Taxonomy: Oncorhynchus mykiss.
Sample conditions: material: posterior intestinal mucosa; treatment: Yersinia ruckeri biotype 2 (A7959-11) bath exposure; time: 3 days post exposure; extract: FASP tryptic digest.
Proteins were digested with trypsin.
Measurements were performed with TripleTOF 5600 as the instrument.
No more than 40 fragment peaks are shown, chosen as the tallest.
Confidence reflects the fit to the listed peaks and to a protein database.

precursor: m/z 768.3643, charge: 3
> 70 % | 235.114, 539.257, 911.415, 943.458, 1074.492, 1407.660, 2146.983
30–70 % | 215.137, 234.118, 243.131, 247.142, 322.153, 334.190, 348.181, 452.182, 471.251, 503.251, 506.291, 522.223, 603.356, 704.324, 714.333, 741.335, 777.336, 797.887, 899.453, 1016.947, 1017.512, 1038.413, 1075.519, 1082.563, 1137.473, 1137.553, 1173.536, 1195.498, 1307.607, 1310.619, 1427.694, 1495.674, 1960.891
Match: GVNFYEVSPHVYAVSDNSYR
Confidence: 0.90
Molecular formula: C104H147N27O33 | Monoisotopic mass: 2302.0655 Da | Matched intensity: 36% | Bond coverage: 8 of 19 | Measured neutral mass: 2302.071 Da | Order not shown by the fragments: G1-V2, N3-F4, Y5-S8, A13-D16, N17-R20
Matched peaks:
- y9, 1074.492
- y12, 1407.660
- y16^2, 943.458
- y18, 2146.983
- y8, 911.415
- y4, 539.257
- y10, 1173.536
- y12^2, 704.324
- y11, 1310.619
- internal-SPH, 322.153
- internal-PHV, 334.190
- y4-NH3, 522.223